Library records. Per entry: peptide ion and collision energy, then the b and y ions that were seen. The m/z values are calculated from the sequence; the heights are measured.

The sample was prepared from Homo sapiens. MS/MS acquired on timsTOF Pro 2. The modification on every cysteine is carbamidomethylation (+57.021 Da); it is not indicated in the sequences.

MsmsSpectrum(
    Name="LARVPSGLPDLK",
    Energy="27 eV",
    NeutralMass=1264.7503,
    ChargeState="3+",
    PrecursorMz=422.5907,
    mz=np.array([681.404, 794.488, 576.840, 341.230, 729.414, 375.224, 642.382, 472.277, 585.361, 440.298, 541.322, 269.179, 260.197, 624.383, 537.351, 236.642, 826.467, 1006.568, 925.535]),
    I=np.array([100.0, 40.0, 38.2, 33.6, 32.7, 30.3, 27.7, 26.9, 23.4, 23.1, 21.6, 16.6, 13.1, 11.6, 9.8, 9.2, 7.6, 6.3, 5.5]),
    assignment=["b7", "b8", "y11^2+", "b3", "y7", "y3", "y6", "y4", "y5", "b4", "y10^2+", "b5^2+", "y2", "b6", "b5", "y4^2+", "y8", "b10", "y9"]
)

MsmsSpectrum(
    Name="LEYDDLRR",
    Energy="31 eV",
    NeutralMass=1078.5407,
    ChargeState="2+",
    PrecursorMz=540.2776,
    mz=np.array([674.358, 243.134, 444.304, 749.335, 521.224, 905.436, 559.331, 966.464, 636.251, 837.421]),
    I=np.array([100.0, 88.8, 81.9, 68.1, 64.6, 55.2, 44.8, 41.4, 40.5, 10.3]),
    assignment=["y5", "b2", "y3", "b6", "b4", "b7", "y4", "y7", "b5", "y6"]
)

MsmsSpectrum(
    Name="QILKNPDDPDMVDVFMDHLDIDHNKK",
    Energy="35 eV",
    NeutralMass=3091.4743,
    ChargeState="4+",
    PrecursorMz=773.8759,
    mz=np.array([641.337, 756.867, 913.449, 405.229, 683.837, 1248.562, 694.425, 754.421, 568.783, 978.969, 597.372, 864.419, 1512.726, 806.401, 1142.522, 526.310, 863.914, 869.448, 683.333, 924.479]),
    I=np.array([100.0, 67.2, 63.0, 61.3, 61.3, 59.7, 58.0, 56.3, 55.5, 53.8, 52.1, 50.4, 50.4, 46.2, 42.8, 41.2, 38.6, 20.2, 8.4, 7.6]),
    assignment=["y5", "y12^2+", "y15^2+", "b7^2+", "b12^2+", "y21^2+", "b6", "y6", "b10^2+", "y16^2+", "b5", "b15^2+", "y12", "y13^2+", "y19^2+", "y4", "y14^2+", "y7", "y11^2+", "b8"]
)

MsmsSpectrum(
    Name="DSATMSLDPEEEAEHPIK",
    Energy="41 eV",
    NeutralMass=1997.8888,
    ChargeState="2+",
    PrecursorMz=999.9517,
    mz=np.array([593.224, 506.192, 375.151, 494.309, 823.431, 821.335, 1047.430, 357.250, 1178.569, 952.473, 1493.712, 706.308, 1293.596]),
    I=np.array([100.0, 98.8, 91.5, 81.7, 70.8, 58.5, 56.1, 54.9, 54.9, 35.4, 30.5, 28.1, 12.2]),
    assignment=["b6", "b5", "b4", "y4", "y7", "b8", "b10", "y3", "y10", "y8", "y13", "b7", "y11"]
)